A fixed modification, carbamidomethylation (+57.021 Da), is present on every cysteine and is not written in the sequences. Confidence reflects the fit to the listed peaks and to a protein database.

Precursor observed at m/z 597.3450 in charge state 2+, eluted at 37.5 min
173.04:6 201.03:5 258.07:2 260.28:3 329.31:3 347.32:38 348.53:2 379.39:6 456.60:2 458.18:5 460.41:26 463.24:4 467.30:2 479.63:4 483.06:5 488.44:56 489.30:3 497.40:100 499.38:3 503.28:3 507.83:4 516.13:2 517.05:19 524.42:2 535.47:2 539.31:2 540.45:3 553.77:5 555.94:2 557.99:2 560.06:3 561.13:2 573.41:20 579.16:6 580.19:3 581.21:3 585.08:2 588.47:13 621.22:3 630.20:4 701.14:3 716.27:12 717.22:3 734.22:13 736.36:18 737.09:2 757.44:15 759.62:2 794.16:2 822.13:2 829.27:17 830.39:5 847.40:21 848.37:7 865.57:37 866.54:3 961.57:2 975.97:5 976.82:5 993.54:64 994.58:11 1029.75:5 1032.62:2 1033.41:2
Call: SIQEYILSLK
ID confidence: 0.99
Lower-ranked matches: -
Elemental formula: C55H92N12O17 | Calculated monoisotopic mass: 1192.6703 Da | Share of listed intensity explained: 74% | Protein match: Uncharacterized protein (Tb03.25B21.124, Q57XJ6) | Residues the ladder does not order: L9-K10
Fragment ions:
173.04 6 a2
201.03 5 b2
258.07 2 ?
260.28 3 y2
329.31 3 ?
347.32 38 y3
348.53 2 ?
379.39 6 ?
456.60 2 ?
458.18 5 b4
460.41 26 y4
463.24 4 ?
467.30 2 ?
479.63 4 ?
483.06 5 ?
488.44 56 y8-18^2
489.30 3 ?
497.40 100 y8^2
499.38 3 ?
503.28 3 ?
507.83 4 ?
516.13 2 ?
517.05 19 ?
524.42 2 ?
535.47 2 ?
539.31 2 ?
540.45 3 ?
553.77 5 y9^2
555.94 2 ?
557.99 2 ?
560.06 3 ?
561.13 2 ?
573.41 20 y5
579.16 6 ?
580.19 3 ?
581.21 3 ?
585.08 2 ?
588.47 13 precursor-18^2
621.22 3 b5
630.20 4 ?
701.14 3 ?
716.27 12 b6-18
717.22 3 ?
734.22 13 b6
736.36 18 y6
737.09 2 ?
757.44 15 ?
759.62 2 ?
794.16 2 ?
822.13 2 ?
829.27 17 b7-18
830.39 5 ?
847.40 21 b7
848.37 7 ?
865.57 37 y7
866.54 3 y7 M+1
961.57 2 ?
975.97 5 ?
976.82 5 ?
993.54 64 y8
994.58 11 y8 M+1
1029.75 5 ?
1032.62 2 ?
1033.41 2 ?

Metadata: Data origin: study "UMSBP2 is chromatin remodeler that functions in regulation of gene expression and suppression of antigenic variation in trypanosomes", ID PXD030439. The sample was sourced from Trypanosoma brucei. The study examines whether the Trypanosoma brucei zinc-finger protein UMSBP2 acts as a chromatin remodeler. Proteins binding UMSBP2 were captured from cell lysate on an affinity column carrying UMSBP2, eluted with high salt, separated by SDS-PAGE, and gel bands were identified by LC-MS/MS. Digestion: trypsin. Fragmentation by CID; spectra measured on LTQ Orbitrap. Fragment masses are of low resolution, good to about 0.5 m/z.